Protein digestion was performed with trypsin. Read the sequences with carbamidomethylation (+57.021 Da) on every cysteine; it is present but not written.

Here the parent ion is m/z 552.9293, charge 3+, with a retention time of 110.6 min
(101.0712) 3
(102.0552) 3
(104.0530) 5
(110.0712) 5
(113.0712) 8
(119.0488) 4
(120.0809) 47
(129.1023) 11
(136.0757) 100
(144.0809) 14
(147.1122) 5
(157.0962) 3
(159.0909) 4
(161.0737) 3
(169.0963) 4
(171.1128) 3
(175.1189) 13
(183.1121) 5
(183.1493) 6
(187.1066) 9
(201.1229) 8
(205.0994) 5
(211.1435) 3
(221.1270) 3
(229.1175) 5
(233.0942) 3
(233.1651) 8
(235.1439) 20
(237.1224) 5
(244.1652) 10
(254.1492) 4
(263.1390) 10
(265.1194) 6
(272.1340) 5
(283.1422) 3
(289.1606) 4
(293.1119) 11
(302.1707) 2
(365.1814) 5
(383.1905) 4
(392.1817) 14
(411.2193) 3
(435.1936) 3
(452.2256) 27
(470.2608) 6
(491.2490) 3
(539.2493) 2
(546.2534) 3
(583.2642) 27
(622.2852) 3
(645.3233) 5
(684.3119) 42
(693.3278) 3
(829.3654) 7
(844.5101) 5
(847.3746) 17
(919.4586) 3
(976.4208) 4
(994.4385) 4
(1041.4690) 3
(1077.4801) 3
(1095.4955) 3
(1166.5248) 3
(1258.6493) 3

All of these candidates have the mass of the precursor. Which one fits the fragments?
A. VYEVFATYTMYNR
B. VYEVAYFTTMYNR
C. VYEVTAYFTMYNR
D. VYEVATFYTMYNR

It is D, VYEVATFYTMYNR.

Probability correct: 99%
Peak identities: E immonium (102.0552), M immonium (104.0530), F immonium (120.0809), Y immonium (136.0757), internal-VA (171.1128), y1 (175.1189), internal-EV-28 (201.1229), internal-TM-28 (205.0994), internal-EV (229.1175), internal-TM (233.0942), a2 (235.1439), internal-YT-28 (237.1224), b2 (263.1390), internal-YT (265.1194), y2-17 (272.1340), y2 (289.1606), internal-YE (293.1119), b3 (392.1817), y3-17 (435.1936), y3 (452.2256), b4 (491.2490), y8-18^2+ (539.2493), y4 (583.2642), b6-18 (645.3233), y5 (684.3119), y6-18 (829.3654), y6 (847.3746), y7-18 (976.4208), y7 (994.4385), y8-18 (1077.4801), y8 (1095.4955), y9 (1166.5248)